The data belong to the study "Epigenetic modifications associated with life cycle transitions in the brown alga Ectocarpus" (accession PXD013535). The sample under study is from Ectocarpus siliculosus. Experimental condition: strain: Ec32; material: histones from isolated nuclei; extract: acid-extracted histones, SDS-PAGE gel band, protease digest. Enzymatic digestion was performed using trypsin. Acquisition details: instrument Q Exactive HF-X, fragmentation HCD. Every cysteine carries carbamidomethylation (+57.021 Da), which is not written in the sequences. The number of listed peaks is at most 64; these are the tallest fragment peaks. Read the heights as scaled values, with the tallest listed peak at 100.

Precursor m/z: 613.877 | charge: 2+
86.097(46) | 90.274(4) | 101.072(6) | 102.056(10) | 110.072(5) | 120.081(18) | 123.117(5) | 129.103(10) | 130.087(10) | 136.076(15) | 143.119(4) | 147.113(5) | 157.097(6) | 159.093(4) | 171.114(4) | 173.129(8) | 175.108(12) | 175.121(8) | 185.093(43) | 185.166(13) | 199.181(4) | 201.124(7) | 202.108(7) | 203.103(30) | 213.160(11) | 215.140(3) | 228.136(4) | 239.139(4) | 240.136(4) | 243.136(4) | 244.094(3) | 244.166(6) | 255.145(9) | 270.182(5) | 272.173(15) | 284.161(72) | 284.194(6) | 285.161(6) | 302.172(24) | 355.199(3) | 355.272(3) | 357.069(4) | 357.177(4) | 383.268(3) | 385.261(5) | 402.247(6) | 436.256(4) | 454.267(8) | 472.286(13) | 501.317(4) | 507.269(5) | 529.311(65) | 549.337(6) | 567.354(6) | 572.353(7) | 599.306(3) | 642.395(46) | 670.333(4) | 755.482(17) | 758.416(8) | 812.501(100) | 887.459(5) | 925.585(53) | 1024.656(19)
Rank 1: TTVLGLLGSLPR
Reliability: 99%
Other contenders: none found
Formula: C55H99N15O16
Calculated mass: 1225.7394 Da
Explained intensity: 74%
Backbone bonds with an ion: 9 of 11
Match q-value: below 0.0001
Protein: Uncharacterized protein (Esi_0029_0081, D7FVC3)
Location: 131-142
Neutral mass: 1225.739 Da
Residues the ladder does not order: G8-S9
Annotation:
y_1 175.12
y_2 272.17
y_3 385.26
y_5 529.31
y_6 642.40
y_7 755.48
y_8 812.50
y_9 925.59
y_10 1024.66
b_2 203.10
b_3 302.17
y_2-NH3 255.15
b_2-H2O 185.09
b_3-H2O 284.16
b_5-H2O 454.27
b_6-H2O 567.35
a_2 175.11
LG-CO internal 143.12
LG internal 171.11
TV-CO internal 173.13
VL-CO internal 185.17
TV internal 201.12
VL internal 213.16
VLG internal 270.18
GSLP internal 355.20
VLGL internal 383.27
imm. L/I 86.10